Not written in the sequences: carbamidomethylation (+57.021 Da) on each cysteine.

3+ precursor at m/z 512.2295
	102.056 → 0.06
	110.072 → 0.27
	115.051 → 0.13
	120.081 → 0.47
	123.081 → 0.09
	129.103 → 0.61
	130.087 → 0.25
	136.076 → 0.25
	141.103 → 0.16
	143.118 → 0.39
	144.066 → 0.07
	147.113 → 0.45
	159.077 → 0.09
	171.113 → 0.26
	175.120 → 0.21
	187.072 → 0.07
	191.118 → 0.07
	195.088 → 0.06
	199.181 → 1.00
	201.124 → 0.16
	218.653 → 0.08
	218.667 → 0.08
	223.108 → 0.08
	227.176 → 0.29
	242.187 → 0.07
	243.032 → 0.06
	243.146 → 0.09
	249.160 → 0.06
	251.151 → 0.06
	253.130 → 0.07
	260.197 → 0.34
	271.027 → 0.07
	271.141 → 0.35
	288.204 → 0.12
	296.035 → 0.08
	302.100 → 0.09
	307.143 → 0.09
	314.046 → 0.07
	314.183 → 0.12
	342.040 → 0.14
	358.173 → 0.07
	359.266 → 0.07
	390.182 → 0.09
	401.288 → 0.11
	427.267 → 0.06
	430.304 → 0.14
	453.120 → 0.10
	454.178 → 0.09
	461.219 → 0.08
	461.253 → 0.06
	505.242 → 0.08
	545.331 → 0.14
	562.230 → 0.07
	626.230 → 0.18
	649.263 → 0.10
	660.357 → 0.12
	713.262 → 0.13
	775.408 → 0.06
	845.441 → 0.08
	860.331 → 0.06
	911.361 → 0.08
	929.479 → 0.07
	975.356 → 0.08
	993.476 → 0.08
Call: VAFK[GG]DFSGDM[Oxidation]CK
Certainty: 0.99
PTMs: a diglycine remnant of ubiquitin on K4 and oxidation on M10
Molecular formula: C65H99N17O22S2
Precursor mass error: +4.9 ppm
Explained intensity: 36%
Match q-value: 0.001
Neutral mass: 1533.667 Da
Peak identities: 129.103 -> y1-H2O, 120.081 -> immonium F, 147.113 -> y1, 143.118 -> a2, 171.113 -> b2, 130.087 -> y1-NH3, 626.230 -> y5, 713.262 -> y6, 649.263 -> y6-CH4SO, 307.143 -> y2, 454.178 -> y3, 390.182 -> y3-CH4SO, 911.361 -> y8-CH4SO, 975.356 -> y8, 505.242 -> int. FK[GG]D, 562.230 -> y5-CH4SO, 461.253 -> int. AFK[GG], 860.331 -> y7

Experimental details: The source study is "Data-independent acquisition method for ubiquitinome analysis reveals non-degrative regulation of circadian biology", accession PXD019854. Taxonomy: Homo sapiens. Conditions of this sample: strain: U2OS; material: cells; treatment: MG132 (proteasome inhibitor); dose: 10 µM; time: 4 h; medium: DMEM with 10% fetal bovine serum; extract: diGly (K-ε-GG) antibody enrichment; fraction: pool P1. Digest: trypsin. Instrument: Q Exactive, HCD.